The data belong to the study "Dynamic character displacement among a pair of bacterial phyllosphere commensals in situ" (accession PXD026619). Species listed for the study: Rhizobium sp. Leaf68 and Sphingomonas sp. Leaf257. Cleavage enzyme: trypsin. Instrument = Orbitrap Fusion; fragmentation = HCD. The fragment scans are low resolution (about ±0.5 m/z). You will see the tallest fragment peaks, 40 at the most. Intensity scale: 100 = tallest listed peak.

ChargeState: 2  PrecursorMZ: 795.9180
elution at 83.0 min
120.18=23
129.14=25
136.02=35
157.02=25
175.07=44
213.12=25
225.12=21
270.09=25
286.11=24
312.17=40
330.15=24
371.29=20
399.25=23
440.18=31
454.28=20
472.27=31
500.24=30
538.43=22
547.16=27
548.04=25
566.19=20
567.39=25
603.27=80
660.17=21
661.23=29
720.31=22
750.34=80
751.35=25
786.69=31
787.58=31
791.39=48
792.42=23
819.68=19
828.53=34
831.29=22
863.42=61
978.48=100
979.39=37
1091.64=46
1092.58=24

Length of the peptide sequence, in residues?
The peptide has 13 residues.

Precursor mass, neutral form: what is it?
Mass (neutral) 1589.821 Da, computed as (m/z − 1.00728) × 2.

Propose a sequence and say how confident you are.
{"LGVETIDLFYQHR": "confident, 99%"}

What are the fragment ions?
- 120.18: imm F
- 136.02: imm Y
- 157.02: y1-H2O
- 175.07: y1
- 270.09: b3
- 312.17: y2
- 371.29: a4
- 399.25: b4
- 440.18: y3
- 472.27: a5
- 500.24: b5
- 603.27: y4
- 661.23: y10^2
- 750.34: y5
- 751.35: y5 M+1
- 786.69: precursor-H2O^2
- 863.42: y6
- 978.48: y7
- 979.39: y7 M+1
- 1091.64: y8
- 1092.58: y8 M+1